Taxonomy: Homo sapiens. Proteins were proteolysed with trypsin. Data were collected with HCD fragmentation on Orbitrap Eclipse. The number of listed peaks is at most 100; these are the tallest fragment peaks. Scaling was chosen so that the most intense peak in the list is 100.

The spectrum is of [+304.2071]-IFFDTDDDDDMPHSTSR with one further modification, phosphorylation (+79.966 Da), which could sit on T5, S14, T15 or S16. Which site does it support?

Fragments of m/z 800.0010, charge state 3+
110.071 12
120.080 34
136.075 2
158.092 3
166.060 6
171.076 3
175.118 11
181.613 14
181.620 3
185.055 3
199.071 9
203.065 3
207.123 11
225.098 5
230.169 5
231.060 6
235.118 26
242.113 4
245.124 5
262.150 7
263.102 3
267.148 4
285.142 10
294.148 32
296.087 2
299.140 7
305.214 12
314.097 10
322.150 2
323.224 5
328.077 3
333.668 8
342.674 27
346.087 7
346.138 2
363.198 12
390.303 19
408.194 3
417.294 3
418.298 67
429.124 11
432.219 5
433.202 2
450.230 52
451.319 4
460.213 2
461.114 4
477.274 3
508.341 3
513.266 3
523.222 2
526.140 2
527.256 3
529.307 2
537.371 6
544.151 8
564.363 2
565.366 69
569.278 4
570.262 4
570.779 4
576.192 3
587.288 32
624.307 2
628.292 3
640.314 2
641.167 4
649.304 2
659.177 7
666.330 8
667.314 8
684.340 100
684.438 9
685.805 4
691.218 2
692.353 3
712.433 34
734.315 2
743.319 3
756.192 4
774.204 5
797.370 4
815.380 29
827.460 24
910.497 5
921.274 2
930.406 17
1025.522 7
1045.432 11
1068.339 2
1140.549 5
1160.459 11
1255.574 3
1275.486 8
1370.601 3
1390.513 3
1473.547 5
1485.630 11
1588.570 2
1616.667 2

The site turns out to be T5: [+304.2071]-IFFDT[+79.9663]DDDDDMPHSTSR. T5, not S14, is consistent with y(5)++ at 294.148, y(4) at 450.230 and y(6) at 684.340. What is seen for y(5)++ at 294.148, y(4) at 450.230 and y(6) at 684.340 fits T5 and does not fit T15. Ion evidence (y(5)++ at 294.148, y(4) at 450.230 and y(6) at 684.340) fits T5, not S16.

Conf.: very high, 99%
Assignments: 110.07 imm H, 120.08 imm F, 158.09 y(1)-NH3, 175.12 y(1), 203.07 DD-CO internal, 207.12 PH-CO internal, 225.10 HS internal, 231.06 DD internal, 235.12 PH internal, 245.12 y(2)-NH3, 262.15 y(2), 263.10 FD internal, 285.14 y(5)-H2O++, 294.15 y(5)++, 305.21 cleaved tag, 322.15 PHS internal, 333.67 y(6)-H2O++, 342.67 y(6)++, 346.09 DDD internal, 363.20 y(3), 390.30 a(1), 408.19 y(7)++, 418.30 b(1), 432.22 y(4)-H2O, 433.20 y(4)-NH3, 450.23 y(4), 461.11 DDDD internal, 523.22 y(9)++, 537.37 a(2), 565.37 b(2), 569.28 y(5)-H2O, 570.26 y(5)-NH3, 587.29 y(5), 666.33 y(6)-H2O, 667.31 y(6)-NH3, 684.34 y(6), 684.44 a(3), 712.43 b(3), 797.37 y(7)-H2O, 815.38 y(7), 827.46 b(4), 910.50 b(5)-H3PO4, 930.41 y(8), 1025.52 b(6)-H3PO4, 1045.43 y(9), 1140.55 b(7)-H3PO4, 1160.46 y(10), 1255.57 b(8)-H3PO4, 1275.49 y(11), 1370.60 b(9)-H3PO4, 1390.51 y(12), 1473.55 y(13)-H3PO4, 1485.63 b(10)-H3PO4, 1588.57 y(14)-H3PO4, 1616.67 b(11)-H3PO4